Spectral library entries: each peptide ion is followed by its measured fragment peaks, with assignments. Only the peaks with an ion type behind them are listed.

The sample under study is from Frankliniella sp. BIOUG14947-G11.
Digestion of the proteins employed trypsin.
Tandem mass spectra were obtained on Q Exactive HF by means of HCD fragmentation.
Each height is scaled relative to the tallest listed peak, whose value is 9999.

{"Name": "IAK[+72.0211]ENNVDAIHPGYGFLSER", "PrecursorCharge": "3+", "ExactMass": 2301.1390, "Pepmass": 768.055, "peaks": [[110.0714, 2536, "imm(H)"], [157.1335, 1739, "a2"], [175.1188, 851, "y1"], [185.1283, 1236, "b2"], [272.1599, 1081, "internal-AK[+72.0211]"], [330.1654, 1269, "internal-K[+72.0211]E"], [385.2432, 4167, "b3"], [401.2029, 682, "internal-AK[+72.0211]E"], [513.2571, 1146, "y9 2+"], [581.7868, 1355, "y10 2+"], [673.8456, 1219, "y12 2+"], [706.6781, 2746, "y18 3+"], [708.3663, 693, "y6"], [731.3566, 2702, "y13 2+"], [780.8926, 1051, "y14 2+"], [837.9149, 1323, "y15 2+"], [894.9360, 4904, "y16 2+"], [928.4517, 711, "y8"], [950.4501, 1468, "y17-H2O 2+"], [950.9401, 1618, "y17-NH3 2+"], [959.4550, 6035, "y17 2+"], [1025.5018, 9999, "y9"], [1059.5139, 2457, "y18 2+"], [1095.0317, 1581, "y19 2+"], [1162.5583, 3423, "y10"], [1275.6401, 786, "y11"], [1346.6831, 702, "y12"], [1461.7108, 778, "y13"]]}
Confidence in the match: 90%

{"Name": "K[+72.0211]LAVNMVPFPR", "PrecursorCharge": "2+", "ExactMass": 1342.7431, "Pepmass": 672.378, "peaks": [[120.0807, 1883, "imm(F)"], [173.1281, 4846, "a1"], [175.1185, 1017, "y1"], [272.1721, 828, "y2"], [286.2117, 7475, "a2"], [314.2066, 3022, "b2"], [385.2433, 5229, "b3"], [516.2917, 5859, "y4"], [615.3619, 1297, "y5"], [729.3961, 683, "b6"], [746.3985, 1637, "y6"], [860.4406, 5703, "y7"], [959.5110, 4152, "y8"], [1030.5465, 9999, "y9"], [1143.6284, 1857, "y10"]]}
Confidence in the match: 90%

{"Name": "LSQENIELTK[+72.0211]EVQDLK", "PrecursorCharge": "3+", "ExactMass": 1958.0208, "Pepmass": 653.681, "peaks": [[129.1025, 1866, "y1-H2O"], [130.0865, 2757, "y1-NH3"], [147.1127, 6101, "y1"], [173.1282, 1967, "a2"], [187.1438, 2134, "internal-LT-CO"], [215.1392, 2189, "internal-LT"], [260.1963, 5272, "y2"], [302.1711, 2102, "internal-TK[+72.0211]"], [375.2248, 2890, "y3"], [466.2574, 2706, "y7 2+"], [503.2811, 2730, "y4"], [516.7825, 2081, "y8 2+"], [555.2347, 2047, "b5-NH3"], [572.2658, 3555, "b5"], [602.3503, 4323, "y5"], [668.3222, 2057, "b6-NH3"], [685.3515, 3489, "b6"], [731.3918, 9999, "y6"], [814.3930, 3230, "b7"], [931.5062, 6068, "y7"], [1032.5579, 5599, "y8"], [1145.6300, 3598, "y9"]]}
Confidence in the match: 90%

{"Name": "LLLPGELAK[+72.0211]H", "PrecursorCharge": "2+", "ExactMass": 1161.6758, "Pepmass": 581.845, "peaks": [[110.0717, 626, "imm(H)"], [156.0766, 1269, "y1"], [199.1804, 4907, "a2"], [227.1751, 9999, "b2"], [284.1244, 569, "internal-PGE"], [356.1920, 1532, "y2"], [397.2087, 732, "internal-LPGE"], [412.2183, 7699, "y7 2+"], [427.2285, 732, "y3"], [468.2448, 889, "internal-PGELA"], [468.7610, 1294, "y8 2+"], [540.3119, 538, "y4"], [668.3610, 2566, "internal-PGELAK[+72.0211]"], [726.3776, 1420, "y6"], [823.4290, 9628, "y7"], [936.5089, 1046, "y8"]]}
Confidence in the match: 90%